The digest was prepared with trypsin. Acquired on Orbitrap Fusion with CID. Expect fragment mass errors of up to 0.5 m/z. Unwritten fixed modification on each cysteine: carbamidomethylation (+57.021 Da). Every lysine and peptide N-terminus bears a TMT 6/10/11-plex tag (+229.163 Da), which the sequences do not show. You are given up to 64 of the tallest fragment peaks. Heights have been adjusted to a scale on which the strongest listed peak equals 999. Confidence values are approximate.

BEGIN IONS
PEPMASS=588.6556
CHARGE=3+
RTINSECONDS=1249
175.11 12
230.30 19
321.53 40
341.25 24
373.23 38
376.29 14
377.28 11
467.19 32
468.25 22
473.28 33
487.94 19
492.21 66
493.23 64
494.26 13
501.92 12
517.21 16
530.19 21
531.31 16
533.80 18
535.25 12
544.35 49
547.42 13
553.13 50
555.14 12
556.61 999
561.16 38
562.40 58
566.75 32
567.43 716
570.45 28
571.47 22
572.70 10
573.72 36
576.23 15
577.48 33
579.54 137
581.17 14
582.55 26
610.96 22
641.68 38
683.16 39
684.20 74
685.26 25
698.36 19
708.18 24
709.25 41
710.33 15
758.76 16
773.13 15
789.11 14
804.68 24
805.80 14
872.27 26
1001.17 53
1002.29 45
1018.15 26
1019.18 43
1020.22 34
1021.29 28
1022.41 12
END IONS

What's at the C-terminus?
Lysine, K.

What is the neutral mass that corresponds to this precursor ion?
First m/z − 1.00728, then × 3: 1762.945 Da.

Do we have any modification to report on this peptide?
Yes. Modification list: oxidation on M3.

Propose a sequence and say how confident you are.
RPM(+15.99)DGTYGPPAK
Confidence in the match: good, 95%

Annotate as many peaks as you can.
b4++ at 373.23; y3+ at 544.35; b8++ at 562.40; y9++ at 567.43; b9++ at 610.96